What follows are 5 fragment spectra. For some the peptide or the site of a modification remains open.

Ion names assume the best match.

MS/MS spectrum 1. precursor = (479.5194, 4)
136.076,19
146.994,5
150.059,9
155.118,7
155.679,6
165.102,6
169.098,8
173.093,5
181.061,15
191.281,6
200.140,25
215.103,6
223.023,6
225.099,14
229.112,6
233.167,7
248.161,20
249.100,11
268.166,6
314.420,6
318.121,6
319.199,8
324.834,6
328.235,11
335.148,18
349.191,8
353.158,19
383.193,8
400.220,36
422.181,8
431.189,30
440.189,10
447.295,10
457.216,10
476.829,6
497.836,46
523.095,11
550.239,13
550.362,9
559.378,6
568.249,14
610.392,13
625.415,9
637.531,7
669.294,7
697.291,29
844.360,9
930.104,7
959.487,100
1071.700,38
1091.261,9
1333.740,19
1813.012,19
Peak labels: y2 = 248.161, y3 = 319.199, KKA internal = 328.235, b3-18 = 335.148, b3 = 353.158, b4-18 = 422.181, b4 = 440.189, y4 = 447.295, b5-18 = 550.239, b5 = 568.249, a6 = 669.294, b6 = 697.291, b7 = 844.360, y9 = 1071.700
Proposed peptide: SQHSQEFINRLKKAKT
Probability correct: 0.98

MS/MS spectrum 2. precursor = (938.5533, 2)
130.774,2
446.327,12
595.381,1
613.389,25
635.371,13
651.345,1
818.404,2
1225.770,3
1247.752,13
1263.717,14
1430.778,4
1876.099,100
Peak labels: none
Proposed peptide: none found

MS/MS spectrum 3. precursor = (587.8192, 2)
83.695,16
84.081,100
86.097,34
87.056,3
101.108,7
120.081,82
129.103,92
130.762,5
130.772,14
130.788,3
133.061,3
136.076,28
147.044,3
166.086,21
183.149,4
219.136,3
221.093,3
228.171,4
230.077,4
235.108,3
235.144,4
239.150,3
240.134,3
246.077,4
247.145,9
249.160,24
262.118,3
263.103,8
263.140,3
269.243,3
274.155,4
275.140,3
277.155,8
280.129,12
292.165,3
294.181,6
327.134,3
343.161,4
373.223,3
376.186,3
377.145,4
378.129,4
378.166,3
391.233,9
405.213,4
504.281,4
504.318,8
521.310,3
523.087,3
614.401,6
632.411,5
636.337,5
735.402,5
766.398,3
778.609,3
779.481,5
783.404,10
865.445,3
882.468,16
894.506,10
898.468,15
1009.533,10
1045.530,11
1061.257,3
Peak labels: immonium K-17 = 84.081, immonium L/I = 86.097, immonium N = 87.056, immonium K = 101.108, immonium F = 120.081, immonium Y = 136.076, y1 = 166.086, a2 = 249.160, b2 = 277.155, y2 = 294.181, y3-18 = 373.223, y3 = 391.233, b6-18 = 766.398, y7 = 898.468
Proposed peptide: LYVFFNPKF
Probability correct: 0.50

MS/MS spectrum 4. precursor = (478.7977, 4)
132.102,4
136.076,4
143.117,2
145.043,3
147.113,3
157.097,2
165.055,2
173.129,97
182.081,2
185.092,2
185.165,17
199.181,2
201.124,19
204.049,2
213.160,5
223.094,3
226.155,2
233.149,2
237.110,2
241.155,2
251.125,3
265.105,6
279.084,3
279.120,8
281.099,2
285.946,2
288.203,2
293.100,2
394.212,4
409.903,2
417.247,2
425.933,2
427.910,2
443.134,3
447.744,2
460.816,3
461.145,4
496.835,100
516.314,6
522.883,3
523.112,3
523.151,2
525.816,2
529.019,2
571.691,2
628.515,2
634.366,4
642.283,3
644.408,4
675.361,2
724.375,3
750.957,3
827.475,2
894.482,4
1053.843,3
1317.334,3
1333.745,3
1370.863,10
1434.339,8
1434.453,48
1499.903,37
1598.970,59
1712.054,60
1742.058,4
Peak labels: y1 = 132.102, a2 = 173.129, IV-28 internal = 185.165, b2 = 201.124, IV internal = 213.160, y2 = 288.203, y3 = 417.247, y4 = 516.314, y5 = 644.408, y11 = 1370.863, y12 = 1499.903, y13 = 1598.970, y14 = 1712.054
Proposed peptide: SLIVEGKREKKKVERL
Probability correct: 0.98

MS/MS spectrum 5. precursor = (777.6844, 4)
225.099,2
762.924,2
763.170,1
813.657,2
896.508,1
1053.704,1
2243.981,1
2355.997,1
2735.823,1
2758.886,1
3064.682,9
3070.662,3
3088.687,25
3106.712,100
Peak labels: none
Proposed peptide: unidentified

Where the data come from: Sample organism: Homo sapiens. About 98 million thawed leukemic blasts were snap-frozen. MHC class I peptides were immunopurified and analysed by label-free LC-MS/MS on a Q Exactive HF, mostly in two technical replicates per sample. No protease step here; the peptides were measured undigested. Instrument: Q Exactive HF.